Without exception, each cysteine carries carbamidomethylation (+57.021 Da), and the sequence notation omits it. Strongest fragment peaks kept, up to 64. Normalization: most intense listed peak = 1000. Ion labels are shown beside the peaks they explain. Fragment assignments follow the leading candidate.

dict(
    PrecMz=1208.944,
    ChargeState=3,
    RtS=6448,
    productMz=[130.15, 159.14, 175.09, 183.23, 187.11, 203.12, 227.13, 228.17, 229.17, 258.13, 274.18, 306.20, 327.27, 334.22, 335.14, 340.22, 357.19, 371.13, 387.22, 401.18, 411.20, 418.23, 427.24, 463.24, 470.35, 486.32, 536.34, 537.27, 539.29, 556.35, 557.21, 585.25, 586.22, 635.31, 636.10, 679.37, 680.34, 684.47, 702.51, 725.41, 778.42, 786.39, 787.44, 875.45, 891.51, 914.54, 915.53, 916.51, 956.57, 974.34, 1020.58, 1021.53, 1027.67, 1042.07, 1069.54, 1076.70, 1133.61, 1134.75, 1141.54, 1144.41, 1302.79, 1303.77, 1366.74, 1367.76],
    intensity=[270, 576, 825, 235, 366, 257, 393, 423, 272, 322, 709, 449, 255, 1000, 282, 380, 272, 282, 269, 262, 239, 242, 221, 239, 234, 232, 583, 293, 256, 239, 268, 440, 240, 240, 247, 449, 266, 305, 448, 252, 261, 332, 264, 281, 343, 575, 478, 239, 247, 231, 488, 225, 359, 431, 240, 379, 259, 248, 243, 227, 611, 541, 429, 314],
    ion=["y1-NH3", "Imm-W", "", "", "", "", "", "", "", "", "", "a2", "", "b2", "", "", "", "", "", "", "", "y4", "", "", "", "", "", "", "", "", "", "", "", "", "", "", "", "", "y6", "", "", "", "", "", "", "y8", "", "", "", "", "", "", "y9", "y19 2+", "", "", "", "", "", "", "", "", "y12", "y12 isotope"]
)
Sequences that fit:
1. FWVQEEPANQGAWPSFGLTLPEILPDHFTGLK, probability 90%
Modifications: none | Chemical formula: C172H246N40O47 | Explained intensity: 23% | Cleavages seen: 7 of 31 | Protein match: Multifunctional 2-oxoglutarate metabolism enzyme (kgd, A0R2B1) | Position in protein: 1165-1196 | Neutral mass: 3623.810 Da | Residues whose order the peaks leave open: F1-W2, V3-W13, P14-L20, P21-I23, P25-D26, H27-F28, T29-K32

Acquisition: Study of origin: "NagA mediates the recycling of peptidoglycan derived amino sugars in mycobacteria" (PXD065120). Organism of origin: Mycolicibacterium smegmatis. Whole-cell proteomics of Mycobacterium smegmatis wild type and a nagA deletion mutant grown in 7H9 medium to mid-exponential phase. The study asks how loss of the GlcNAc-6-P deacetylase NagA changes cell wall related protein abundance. Sample details: material: whole cells; medium: Middlebrook 7H9; time: mid-exponential phase (OD600 0.8); genotype: wild type. The protein sample was treated with trypsin for digestion. Acquisition was done on Orbitrap Fusion. Fragments were measured at unit resolution, so match them within 0.5 m/z.